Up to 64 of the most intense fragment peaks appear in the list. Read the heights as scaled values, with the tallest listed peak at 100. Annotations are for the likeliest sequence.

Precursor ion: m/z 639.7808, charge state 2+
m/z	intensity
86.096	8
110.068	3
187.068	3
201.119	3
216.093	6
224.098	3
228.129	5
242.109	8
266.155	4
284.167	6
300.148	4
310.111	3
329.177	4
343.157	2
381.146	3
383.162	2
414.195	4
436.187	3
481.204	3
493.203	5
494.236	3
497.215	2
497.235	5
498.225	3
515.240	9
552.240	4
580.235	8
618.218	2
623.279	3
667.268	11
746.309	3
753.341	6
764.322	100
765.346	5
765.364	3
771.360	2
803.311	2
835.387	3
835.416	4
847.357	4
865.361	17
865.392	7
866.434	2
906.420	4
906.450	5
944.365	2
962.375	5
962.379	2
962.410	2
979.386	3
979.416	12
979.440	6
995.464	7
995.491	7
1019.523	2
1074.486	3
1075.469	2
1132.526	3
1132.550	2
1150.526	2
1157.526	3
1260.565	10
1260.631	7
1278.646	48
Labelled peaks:
  436.19 y3
  493.20 y4
  580.24 y5
  667.27 y6
  764.32 y7
  865.36 y8
  979.42 y9
  187.07 b2
  300.15 b3
  414.20 b4
  515.24 b5
  746.31 y7-H2O
  847.36 y8-H2O
  962.38 y9-NH3
  481.20 y9-H2O 2+
  1074.49 y10-H2O
  1075.47 y10-NH3
  497.24 b5-H2O
  498.23 b5-NH3
  329.18 LNT internal
  343.16 DLN internal
  618.22 PSSGC[+57.0215]E internal
  86.10 immonium L/I
ID: ADLNTPSSGC[+57.0215]EK (high)
Elemental formula: C50H83N15O22S
Monoisotopic mass: 1277.5558 Da
Measured neutral mass: 1277.547 Da

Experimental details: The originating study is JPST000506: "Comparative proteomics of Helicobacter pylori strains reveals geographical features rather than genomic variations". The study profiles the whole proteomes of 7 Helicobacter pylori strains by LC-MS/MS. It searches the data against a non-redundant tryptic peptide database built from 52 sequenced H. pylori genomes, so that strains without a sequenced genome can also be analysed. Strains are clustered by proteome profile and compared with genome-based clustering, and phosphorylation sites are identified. Sample details: organism: Helicobacter pylori. The proteins had been digested by trypsin.